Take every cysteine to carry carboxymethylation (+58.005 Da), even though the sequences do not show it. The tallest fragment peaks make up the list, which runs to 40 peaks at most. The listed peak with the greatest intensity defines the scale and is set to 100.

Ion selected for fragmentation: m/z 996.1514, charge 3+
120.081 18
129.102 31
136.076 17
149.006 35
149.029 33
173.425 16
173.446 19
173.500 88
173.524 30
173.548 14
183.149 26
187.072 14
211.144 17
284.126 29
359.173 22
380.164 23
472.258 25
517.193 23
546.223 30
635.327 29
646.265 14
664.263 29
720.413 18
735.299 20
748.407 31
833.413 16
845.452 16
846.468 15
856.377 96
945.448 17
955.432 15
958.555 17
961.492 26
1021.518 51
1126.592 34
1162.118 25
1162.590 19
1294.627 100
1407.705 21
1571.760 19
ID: DSGGEAFAPIPFGGIYLPLEVPASQCHR
Conf.: probable
Formula: C135H200N34O41S
Calculated mass: 2985.4331 Da
Error: -0.2 ppm
From protein: OTU domain-containing protein 7B (OTUD7B, Q6GQQ9)
Residues: 320-347
Protein's organism: Homo sapiens
Observed mass: 2985.432 Da
Peak annotations: 1294.627 y11; 856.377 y7; 1021.518 y18^2+; 1126.592 y20^2+; 664.263 b7; 635.327 internal PFGGIY; 183.149 internal PI-CO; 1162.118 y21^2+; 472.258 internal PFGGI; 517.193 b6; 380.164 y6^2+; 359.173 internal PFGG; 1407.705 y12; 735.299 b8; 120.081 imm. F; 136.076 imm. Y; 211.144 internal PI; 945.448 b10; 955.432 y8; 187.072 internal GE

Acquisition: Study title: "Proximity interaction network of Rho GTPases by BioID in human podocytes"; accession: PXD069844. Species: Homo sapiens. The sample: material: immortalized podocytes, streptavidin pulldown; treatment: BioID bait Rac1; genotype: wild type. The sample was digested using trypsin. Instrument = Orbitrap Fusion.